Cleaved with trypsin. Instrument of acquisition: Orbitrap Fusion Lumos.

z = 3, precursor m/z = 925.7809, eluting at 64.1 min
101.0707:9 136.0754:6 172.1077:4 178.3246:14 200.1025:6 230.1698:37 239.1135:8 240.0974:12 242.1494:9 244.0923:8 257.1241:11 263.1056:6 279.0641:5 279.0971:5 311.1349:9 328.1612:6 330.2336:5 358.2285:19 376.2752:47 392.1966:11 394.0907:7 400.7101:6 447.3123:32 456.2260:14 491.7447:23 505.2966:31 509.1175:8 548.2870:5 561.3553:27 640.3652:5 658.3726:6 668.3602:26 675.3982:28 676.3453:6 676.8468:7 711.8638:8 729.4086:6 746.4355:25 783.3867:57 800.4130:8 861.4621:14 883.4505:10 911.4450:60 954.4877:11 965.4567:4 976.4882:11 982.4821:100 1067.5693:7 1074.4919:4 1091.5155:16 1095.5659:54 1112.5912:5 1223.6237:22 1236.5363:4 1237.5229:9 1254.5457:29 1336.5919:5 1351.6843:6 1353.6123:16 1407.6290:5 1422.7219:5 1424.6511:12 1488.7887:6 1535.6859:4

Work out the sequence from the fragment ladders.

With m/z 925.7809 and charge 3+, the precursor has a neutral mass of 2774.321 Da.

y series from the C-terminal end, starting value H2O + H+ (19.018):
y1 376.2752: +357.2574 = K(+229.16)
y2 447.3123: +71.0371 = A
y3 561.3553: +114.0430 = N
y4 675.3982: +114.0429 = N
y5 746.4355: +71.0373 = A
y6 861.4621: +115.0266 = D
y7 976.4882: +115.0261 = D
y8 1091.5155: +115.0273 = D
y9 1254.5457: +163.0302 = M(+31.99)
y10 1353.6123: +99.0666 = V
y11 1424.6511: +71.0388 = A
End of the y ladder to MH+: 1350.68 = an unassigned stretch

b ions in order from the N-terminus, measured from a proton (1.007):
b1 358.2285: +357.2212 = Q with the terminal +229.16
b2 505.2966: +147.0681 = F
b3 668.3602: +163.0636 = Y
b4 783.3867: +115.0265 = D
b5 911.4450: +128.0583 = Q
b6 982.4821: +71.0371 = A
b7 1095.5659: +113.0838 = L/I
b8 1223.6237: +128.0578 = Q
b9 1351.6843: +128.0606 = Q
b10 1422.7219: +71.0376 = A

The matching sequence is [TMT6plex]-QFYDQALQQAVM[Dioxidation]DDDANNAK[TMT6plex], which has a calculated mass of 2774.322 Da. Caveat: nothing in these steps tells L from I.

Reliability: 90%
Identified fragments: y1 (376.2752) | y2 (447.3123) | y3 (561.3553) | y4 (675.3982) | y5 (746.4355) | y6 (861.4621) | y7 (976.4882) | y8 (1091.5155) | y9 (1254.5457) | y10 (1353.6123) | y11 (1424.6511) | b1 (358.2285) | b2 (505.2966) | b3 (668.3602) | b4 (783.3867) | b5 (911.4450) | b6 (982.4821) | b7 (1095.5659) | b8 (1223.6237) | b9 (1351.6843) | b10 (1422.7219) | y4-NH3 (658.3726) | y5-NH3 (729.4086) | y8-NH3 (1074.4919) | y9-H2O (1236.5363) | y9-NH3 (1237.5229) | y10-NH3 (1336.5919) | y11-NH3 (1407.6290) | y12-NH3 (1535.6859) | b6-NH3 (965.4567) | a1 (330.2336) | a3 (640.3652) | a5 (883.4505) | a6 (954.4877) | a7 (1067.5693) | internal-QA-CO (172.1077) | internal-QA (200.1025) | internal-LQ (242.1494) | internal-DQ (244.0923) | internal-QQ (257.1241) | internal-VM[Dioxidation] (263.1056) | internal-M[Dioxidation]D (279.0641) | internal-YD (279.0971) | internal-QQA (328.1612) | internal-M[Dioxidation]DD (394.0907) | internal-M[Dioxidation]DDD (509.1175) | Imm-Q (101.0707) | Imm-Y (136.0754) | intact tag (230.1698)